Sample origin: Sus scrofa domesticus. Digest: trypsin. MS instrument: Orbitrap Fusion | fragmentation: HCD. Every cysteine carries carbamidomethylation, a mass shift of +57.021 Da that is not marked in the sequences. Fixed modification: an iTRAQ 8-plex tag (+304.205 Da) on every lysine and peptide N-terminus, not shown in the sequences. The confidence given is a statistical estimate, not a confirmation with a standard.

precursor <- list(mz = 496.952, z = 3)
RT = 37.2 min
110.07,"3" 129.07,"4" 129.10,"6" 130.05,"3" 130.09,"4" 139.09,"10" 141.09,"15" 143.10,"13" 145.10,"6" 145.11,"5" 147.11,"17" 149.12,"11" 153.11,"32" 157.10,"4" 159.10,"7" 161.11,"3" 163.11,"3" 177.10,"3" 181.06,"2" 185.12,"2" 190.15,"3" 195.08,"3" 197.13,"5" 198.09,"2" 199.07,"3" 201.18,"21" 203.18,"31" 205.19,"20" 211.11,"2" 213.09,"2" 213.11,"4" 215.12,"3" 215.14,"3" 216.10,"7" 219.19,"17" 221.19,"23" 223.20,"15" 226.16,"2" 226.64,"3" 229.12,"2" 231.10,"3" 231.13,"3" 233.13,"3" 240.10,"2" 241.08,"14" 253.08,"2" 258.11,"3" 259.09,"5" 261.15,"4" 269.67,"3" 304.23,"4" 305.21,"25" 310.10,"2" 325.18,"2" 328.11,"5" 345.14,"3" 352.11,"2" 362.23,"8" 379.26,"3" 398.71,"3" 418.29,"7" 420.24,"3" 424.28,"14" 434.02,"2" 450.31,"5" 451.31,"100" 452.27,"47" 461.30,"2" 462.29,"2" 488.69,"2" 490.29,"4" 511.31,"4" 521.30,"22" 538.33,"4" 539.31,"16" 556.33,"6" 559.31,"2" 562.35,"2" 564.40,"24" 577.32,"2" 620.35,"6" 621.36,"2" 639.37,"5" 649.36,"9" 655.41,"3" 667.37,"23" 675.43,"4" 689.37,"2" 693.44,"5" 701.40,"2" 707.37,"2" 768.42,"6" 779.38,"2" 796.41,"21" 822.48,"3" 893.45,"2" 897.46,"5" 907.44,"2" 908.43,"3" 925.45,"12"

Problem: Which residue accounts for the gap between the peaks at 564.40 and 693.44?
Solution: The separation is 129.04, consistent with glutamate (E) at residue mass 129.04.

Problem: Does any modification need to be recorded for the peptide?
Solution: No modification to report.

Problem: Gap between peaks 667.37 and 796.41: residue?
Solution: The gap equals 129.04 and corresponds to glutamate (E), which has a residue mass of 129.04.

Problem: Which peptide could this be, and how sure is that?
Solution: {"FSQEEIK": "98%"}

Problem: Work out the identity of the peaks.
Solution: 226.16 -> y1(2+), 424.28 -> a1, 451.31 -> y1, 511.31 -> a2, 521.30 -> b2-18, 539.31 -> b2, 564.40 -> y2, 639.37 -> a3, 649.36 -> b3-18, 667.37 -> b3, 675.43 -> y3-18, 693.44 -> y3, 768.42 -> a4, 779.38 -> b4-17, 796.41 -> b4, 822.48 -> y4, 897.46 -> a5, 907.44 -> b5-18, 908.43 -> b5-17, 925.45 -> b5

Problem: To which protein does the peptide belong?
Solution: Myosin light chain phosphorylatable fast skeletal muscle protein (Mylpf, Q19AA7), residues 131 to 137; it is shared, with other genes numbering 16.

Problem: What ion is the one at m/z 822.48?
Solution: What appears at m/z 822.48 is y4, namely the last 4 residues (EEIK), charge 1+.

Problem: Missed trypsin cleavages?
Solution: The peptide contains none.

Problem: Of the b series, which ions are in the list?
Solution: b2, b3, b4 and b5.